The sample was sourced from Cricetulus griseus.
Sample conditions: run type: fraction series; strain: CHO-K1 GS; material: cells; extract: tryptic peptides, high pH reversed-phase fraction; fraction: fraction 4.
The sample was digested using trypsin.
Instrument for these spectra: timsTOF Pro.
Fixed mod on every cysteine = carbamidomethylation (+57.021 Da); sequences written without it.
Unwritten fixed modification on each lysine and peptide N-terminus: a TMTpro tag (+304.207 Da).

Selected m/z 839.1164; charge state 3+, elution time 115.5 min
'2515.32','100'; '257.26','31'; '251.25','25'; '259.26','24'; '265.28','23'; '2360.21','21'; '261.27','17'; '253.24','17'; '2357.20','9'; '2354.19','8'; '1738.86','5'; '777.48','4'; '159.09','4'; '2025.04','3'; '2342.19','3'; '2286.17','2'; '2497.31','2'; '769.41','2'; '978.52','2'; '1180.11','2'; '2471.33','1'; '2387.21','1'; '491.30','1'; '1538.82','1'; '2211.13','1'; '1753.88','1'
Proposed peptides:
#1 WGTLTDCVVMRDPQTK (good)
Modified residues: only the fixed ones
Elemental formula: C97[13C]14H181N25[15N]4O32S2
Calculated monoisotopic mass: 2514.3220 Da
Precursor error: +2.1 ppm
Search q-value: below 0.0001
Measured neutral mass: 2514.327 Da
Order taken from the database: G2-L4, T5-D6, C7-D12, P13-K16
Marked peaks: 2515.32 = p, 1738.86 = b12, 777.48 = y4, 159.09 = immonium W, 2025.04 = y15, 769.41 = y10++, 978.52 = b6, 491.30 = b1, 1753.88 = y12